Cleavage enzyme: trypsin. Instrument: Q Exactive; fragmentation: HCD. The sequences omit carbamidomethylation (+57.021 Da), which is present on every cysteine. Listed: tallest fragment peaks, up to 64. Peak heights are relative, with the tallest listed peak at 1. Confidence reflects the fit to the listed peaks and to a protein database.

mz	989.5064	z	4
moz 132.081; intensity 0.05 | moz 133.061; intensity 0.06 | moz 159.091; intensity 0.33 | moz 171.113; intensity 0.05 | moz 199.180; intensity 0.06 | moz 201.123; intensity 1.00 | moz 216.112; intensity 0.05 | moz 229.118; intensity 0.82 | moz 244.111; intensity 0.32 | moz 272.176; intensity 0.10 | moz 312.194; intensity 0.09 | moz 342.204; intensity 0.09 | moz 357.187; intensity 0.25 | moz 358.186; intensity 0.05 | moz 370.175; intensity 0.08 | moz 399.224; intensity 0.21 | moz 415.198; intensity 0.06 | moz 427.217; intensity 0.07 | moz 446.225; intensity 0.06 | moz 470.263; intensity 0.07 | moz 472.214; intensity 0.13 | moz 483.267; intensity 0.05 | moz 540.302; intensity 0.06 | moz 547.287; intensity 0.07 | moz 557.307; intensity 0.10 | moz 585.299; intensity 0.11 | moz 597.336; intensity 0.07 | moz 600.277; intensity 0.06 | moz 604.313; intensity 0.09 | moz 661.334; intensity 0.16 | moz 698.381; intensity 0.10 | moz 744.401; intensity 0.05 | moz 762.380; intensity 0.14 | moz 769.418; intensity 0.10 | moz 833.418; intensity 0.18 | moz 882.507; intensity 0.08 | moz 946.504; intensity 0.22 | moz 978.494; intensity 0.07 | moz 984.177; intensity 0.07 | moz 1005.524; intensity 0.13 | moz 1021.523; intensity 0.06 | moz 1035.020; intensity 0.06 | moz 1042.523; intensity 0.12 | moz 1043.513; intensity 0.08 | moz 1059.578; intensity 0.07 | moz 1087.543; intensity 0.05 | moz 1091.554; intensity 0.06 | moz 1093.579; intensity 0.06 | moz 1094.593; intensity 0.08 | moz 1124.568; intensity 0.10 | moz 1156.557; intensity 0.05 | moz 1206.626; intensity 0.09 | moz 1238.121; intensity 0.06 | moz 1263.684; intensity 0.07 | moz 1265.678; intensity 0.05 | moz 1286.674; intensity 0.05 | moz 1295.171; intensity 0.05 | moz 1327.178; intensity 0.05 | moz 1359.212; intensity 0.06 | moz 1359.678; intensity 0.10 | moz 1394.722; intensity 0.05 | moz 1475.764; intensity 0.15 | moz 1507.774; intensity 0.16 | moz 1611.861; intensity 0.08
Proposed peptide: DIIGWIDQPTVELSNQLM[Oxidation]HHPDINLILATGGPGM[Oxidation]VK, probable, 90%
Mods: oxidation on M18 and oxidation on M34
Elemental formula: C175H280N46O54S2
Mass error: -1.4 ppm
Cleavages seen: 16 of 35
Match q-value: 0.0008
Residues the ladder does not order: D1-I2, D7-Q8, P9-V11, E12-L13, S14-H20, P21-L25, P32-K36
Ion assignments: immonium W = 159.091, int IG = 171.113, a2 = 201.123, b2 = 229.118, b3 = 342.204, b4 = 399.224, int WID = 415.198, int PTVE = 427.217, int PTVEL = 540.302, y5 = 547.287, a5 = 557.307, b5 = 585.299, y7-64 = 597.336, y6 = 604.313, y7 = 661.334, b6 = 698.381, y8 = 762.380, y9-64 = 769.418, y9 = 833.418, y10-64 = 882.507, y10 = 946.504, y28^3 = 1005.524, y11 = 1059.578, y23^2 = 1238.121, y25^2 = 1359.212, y28^2 = 1507.774, y16 = 1611.861